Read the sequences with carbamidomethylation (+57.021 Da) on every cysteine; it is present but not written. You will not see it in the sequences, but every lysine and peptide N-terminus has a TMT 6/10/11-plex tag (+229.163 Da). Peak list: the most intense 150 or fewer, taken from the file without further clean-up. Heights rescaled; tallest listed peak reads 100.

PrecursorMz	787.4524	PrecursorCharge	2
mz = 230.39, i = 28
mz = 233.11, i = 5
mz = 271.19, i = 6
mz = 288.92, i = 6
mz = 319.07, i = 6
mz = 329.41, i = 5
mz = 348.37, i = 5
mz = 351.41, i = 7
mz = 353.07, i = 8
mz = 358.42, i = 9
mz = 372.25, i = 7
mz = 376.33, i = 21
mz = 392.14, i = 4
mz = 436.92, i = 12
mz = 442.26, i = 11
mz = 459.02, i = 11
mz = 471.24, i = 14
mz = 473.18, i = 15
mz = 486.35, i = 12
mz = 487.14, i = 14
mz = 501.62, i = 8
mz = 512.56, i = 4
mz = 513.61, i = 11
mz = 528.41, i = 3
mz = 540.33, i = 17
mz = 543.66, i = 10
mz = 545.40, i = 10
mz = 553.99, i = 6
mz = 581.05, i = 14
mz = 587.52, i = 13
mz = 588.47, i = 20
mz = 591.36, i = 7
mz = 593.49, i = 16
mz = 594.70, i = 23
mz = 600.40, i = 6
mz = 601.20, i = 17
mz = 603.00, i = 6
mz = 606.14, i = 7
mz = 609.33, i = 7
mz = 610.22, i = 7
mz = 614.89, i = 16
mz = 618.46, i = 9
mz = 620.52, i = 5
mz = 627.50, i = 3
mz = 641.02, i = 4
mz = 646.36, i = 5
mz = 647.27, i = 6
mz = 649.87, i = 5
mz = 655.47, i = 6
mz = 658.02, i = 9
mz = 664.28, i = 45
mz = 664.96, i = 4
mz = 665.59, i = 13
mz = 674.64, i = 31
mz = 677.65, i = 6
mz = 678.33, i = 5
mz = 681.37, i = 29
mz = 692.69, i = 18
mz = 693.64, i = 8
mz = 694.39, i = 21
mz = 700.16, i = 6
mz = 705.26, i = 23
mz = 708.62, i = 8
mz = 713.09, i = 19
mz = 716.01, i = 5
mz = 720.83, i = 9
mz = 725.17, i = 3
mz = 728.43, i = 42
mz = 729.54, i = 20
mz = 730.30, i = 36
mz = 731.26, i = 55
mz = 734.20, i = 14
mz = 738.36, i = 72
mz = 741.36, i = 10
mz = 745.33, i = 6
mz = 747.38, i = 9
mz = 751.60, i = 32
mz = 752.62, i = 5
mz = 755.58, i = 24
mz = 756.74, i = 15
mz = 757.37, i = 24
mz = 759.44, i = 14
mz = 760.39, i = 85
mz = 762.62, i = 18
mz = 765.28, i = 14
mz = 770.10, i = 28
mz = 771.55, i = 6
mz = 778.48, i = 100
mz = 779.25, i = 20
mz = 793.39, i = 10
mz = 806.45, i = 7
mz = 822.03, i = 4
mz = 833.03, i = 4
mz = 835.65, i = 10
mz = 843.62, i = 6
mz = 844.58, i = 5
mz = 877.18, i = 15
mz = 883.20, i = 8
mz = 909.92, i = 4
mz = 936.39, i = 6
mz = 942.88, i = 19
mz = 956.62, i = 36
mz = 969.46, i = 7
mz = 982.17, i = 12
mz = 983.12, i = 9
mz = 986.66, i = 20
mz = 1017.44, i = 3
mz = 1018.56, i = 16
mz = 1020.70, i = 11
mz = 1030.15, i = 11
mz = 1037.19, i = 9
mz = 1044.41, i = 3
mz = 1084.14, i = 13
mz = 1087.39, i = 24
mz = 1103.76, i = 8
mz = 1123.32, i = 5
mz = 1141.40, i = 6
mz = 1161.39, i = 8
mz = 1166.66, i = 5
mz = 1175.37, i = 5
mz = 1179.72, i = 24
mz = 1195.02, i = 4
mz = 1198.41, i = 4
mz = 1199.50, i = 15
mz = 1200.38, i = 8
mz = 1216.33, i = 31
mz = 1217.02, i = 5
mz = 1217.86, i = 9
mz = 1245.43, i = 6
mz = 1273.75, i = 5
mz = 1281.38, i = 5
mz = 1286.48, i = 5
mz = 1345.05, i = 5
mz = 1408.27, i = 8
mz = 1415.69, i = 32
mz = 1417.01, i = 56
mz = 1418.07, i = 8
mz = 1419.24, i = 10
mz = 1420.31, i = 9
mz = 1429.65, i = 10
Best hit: QENELLQNK
Probability: 99%
PTMs: only the fixed ones
Molecular formula: C62[13C]8H118N16[15N]2O22
Monoisotopic mass: 1572.8877 Da
Explained intensity: 20%
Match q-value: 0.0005
Observed mass: 1572.890 Da
Fragment matches:
- 376.33: y1
- 459.02: a2
- 473.18: y2-NH3
- 487.14: b2
- 601.20: b3
- 618.46: y3
- 730.30: b4
- 731.26: y4
- 778.48: parent-H2O++
- 956.62: b6
- 1087.39: y7
- 1199.50: y8-NH3
- 1200.38: y8-NH3 M+1
- 1216.33: y8

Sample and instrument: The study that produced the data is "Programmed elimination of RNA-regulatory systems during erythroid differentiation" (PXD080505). Species listed for the study: Homo sapiens and Mus musculus. Experimental condition: material: sorted blood reticulocytes; method: TMT multiplexed, SPS-MS3 with FAIMS; fraction: BPRP fraction 11. The digestion used trypsin. Precursor fragmentation: CID. Expect fragment mass errors of up to 0.5 m/z.